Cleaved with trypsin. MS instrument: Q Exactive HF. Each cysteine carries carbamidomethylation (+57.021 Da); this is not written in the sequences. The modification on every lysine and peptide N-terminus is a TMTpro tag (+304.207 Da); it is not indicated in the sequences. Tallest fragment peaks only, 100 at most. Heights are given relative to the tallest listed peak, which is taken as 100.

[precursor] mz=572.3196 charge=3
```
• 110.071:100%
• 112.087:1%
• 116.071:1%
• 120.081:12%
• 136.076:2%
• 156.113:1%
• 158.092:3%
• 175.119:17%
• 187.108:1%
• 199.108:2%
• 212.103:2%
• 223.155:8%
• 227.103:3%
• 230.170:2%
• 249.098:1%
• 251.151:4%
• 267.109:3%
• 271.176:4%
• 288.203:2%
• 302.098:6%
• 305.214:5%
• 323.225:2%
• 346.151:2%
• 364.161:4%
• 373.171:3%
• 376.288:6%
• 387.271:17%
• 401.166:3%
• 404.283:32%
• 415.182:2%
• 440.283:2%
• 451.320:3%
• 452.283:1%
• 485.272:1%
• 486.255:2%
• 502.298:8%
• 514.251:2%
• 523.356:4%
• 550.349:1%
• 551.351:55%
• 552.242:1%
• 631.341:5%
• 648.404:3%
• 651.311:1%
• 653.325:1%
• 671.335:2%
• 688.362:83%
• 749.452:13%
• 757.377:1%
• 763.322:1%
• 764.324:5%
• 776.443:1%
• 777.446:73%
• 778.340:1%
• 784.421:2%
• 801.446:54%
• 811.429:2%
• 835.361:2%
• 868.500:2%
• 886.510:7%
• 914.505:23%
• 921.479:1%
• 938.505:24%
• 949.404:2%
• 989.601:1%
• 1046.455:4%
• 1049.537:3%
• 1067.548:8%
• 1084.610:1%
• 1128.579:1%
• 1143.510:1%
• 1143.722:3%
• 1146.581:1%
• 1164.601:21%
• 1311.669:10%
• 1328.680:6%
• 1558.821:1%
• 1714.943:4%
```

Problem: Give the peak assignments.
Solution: 110.071 (imm(H)), 112.087 (imm(R-NH3)), 120.081 (imm(F)), 158.092 (y1-NH3), 175.119 (y1), 199.108 (internal PE-CO), 223.155 (internal HI-CO), 227.103 (internal PE), 249.098 (internal EH-H2O), 251.151 (internal HI), 267.109 (internal EH), 271.176 (y2-NH3), 288.203 (y2), 302.098 (internal GED), 305.214 (tag ion), 346.151 (internal PEH-H2O), 364.161 (internal PEH), 376.288 (a1), 387.271 (y3), 401.166 (internal GEDV), 404.283 (b1), 415.182 (internal IGED), 485.272 (y4-NH3), 502.298 (y4), 523.356 (a2), 551.351 (b2), 631.341 (y5), 648.404 (b3), 671.335 (y6-NH3), 688.362 (y6), 749.452 (a4), 777.446 (b4), 784.421 (y7-NH3), 801.446 (y7), 886.510 (a5), 914.505 (b5), 921.479 (y8-NH3), 938.505 (y8), 1049.537 (y9-H2O), 1067.548 (y9), 1084.610 (b7), 1146.581 (y10-H2O), 1164.601 (y10), 1311.669 (y11), 1328.680 (b9), 1714.943 (parent)

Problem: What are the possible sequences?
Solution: VFPEHIGEDVLR
Estimated probability: 99%